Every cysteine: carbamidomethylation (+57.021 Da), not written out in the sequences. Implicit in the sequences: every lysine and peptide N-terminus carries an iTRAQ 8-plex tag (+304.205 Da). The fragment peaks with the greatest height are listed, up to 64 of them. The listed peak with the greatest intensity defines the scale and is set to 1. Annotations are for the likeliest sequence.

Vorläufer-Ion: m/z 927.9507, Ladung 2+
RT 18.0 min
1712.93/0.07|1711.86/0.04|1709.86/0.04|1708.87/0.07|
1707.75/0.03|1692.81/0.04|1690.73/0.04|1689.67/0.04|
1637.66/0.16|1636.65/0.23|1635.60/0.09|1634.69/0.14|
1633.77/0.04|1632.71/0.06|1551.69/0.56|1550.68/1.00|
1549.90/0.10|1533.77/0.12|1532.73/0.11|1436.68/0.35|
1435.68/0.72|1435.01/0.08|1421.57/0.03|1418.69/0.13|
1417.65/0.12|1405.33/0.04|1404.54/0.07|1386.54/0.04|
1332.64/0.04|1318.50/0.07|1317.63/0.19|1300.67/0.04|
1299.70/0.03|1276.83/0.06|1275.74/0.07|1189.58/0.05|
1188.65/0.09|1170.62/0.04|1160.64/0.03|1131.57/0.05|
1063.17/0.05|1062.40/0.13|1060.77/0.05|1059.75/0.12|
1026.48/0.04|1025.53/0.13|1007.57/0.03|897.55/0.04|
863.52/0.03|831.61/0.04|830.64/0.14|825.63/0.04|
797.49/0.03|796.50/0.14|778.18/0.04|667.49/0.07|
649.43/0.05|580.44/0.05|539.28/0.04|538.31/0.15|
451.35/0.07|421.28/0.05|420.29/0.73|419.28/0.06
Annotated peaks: 451.35 (y1) | 538.31 (y2) | 830.64 (y4) | 1059.75 (y6) | 1275.74 (y8) | 1435.68 (y9) | 420.29 (b1) | 580.44 (b2) | 796.50 (b4) | 897.55 (b5) | 1025.53 (b6) | 1317.63 (b8) | 1404.54 (b9) | 1417.65 (y9-H2O) | 1418.69 (y9-NH3) | 1007.57 (b6-H2O) | 1299.70 (b8-H2O) | 1300.67 (b8-NH3) | 1386.54 (b9-H2O) | 1160.64 (a7) | 1188.65 (y7 or b7) | 421.28 (b1+i) | 539.28 (y2+i) | 797.49 (b4+i) | 831.61 (y4+i) | 1026.48 (b6+i) | 1060.77 (y6+i) | 1276.83 (y8+i) | 1318.50 (b8+i) | 1436.68 (y9+i)
Top hit: N(deam)CSETQYESK - 0.98
Molecular formula: C63[13C]14H123N19[15N]2O29S
Bond coverage: 7 of 9
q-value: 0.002
Source protein: 14-3-3 protein gamma (Ywhag, P61983)
Protein positions: 111-120

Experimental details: The specimen is from Rattus rattus. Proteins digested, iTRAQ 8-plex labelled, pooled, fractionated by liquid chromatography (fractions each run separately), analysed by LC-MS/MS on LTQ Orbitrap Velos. Conditions of this sample: material: INS-1E insulinoma cells; strain: INS-1E. Proteolysis: trypsin. Fragmentation by CID; spectra measured on LTQ Orbitrap Velos. The fragment scans are low resolution (about ±0.5 m/z).